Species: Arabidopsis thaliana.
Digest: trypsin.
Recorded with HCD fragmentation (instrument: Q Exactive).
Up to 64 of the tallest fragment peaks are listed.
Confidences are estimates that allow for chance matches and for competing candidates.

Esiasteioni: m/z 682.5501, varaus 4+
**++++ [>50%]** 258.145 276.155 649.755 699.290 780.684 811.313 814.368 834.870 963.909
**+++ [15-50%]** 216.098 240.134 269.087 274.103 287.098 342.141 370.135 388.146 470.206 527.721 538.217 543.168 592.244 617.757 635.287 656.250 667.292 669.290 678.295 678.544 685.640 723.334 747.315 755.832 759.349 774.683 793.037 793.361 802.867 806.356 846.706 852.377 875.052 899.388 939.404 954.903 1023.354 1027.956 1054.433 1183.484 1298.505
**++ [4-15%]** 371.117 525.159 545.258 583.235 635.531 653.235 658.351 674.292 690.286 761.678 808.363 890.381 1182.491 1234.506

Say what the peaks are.
216.098 [internal-NT], 258.145 [y2-H2O], 269.087 [b3-H2O], 274.103 [internal-TGD], 276.155 [y2], 287.098 [b3], 370.135 [b4-H2O], 371.117 [b4-NH3], 388.146 [b4], 470.206 [y8^2], 527.721 [y9^2], 538.217 [y4], 543.168 [b6-NH3], 583.235 [y10-H2O^2], 592.244 [y10^2], 617.757 [y11-CH4SO^2], 649.755 [y11^2], 656.250 [b7-NH3], 667.292 [y12-CH4SO^2], 678.295 [p-NH3^4], 678.544 [p-NH3^4 iso1], 685.640 [y18^3], 690.286 [y12-H2O^2], 699.290 [y12^2], 723.334 [y19^3], 747.315 [y13-NH3^2], 755.832 [y13^2], 761.678 [y20^3], 780.684 [y21^3], 802.867 [y15-CH4SO^2], 806.356 [y14^2], 811.313 [y7], 814.368 [y22^3], 834.870 [y15^2], 852.377 [y23^3], 890.381 [y16-H2O^2], 899.388 [y16^2], 939.404 [y8], 954.903 [y17-H2O^2], 963.909 [y17^2], 1027.956 [y18^2], 1054.433 [y9], 1183.484 [y10], 1234.506 [y11-CH4SO], 1298.505 [y11]

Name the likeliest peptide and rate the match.
- DGNTGDIKEEGTLVDEDKGTDM[+15.9949]DEK, 99%

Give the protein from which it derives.
DEK domain-containing chromatin-associated protein 3 (DEK3, Q9SUA1), residues 175 to 199; number of other genes with the same peptide: 4.

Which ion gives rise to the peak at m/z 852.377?
The ion y23^3 gives the peak at m/z 852.377; it corresponds to the last 23 residues (NTGDIKEEGTLVDEDKGTDMDEK), charge 3+.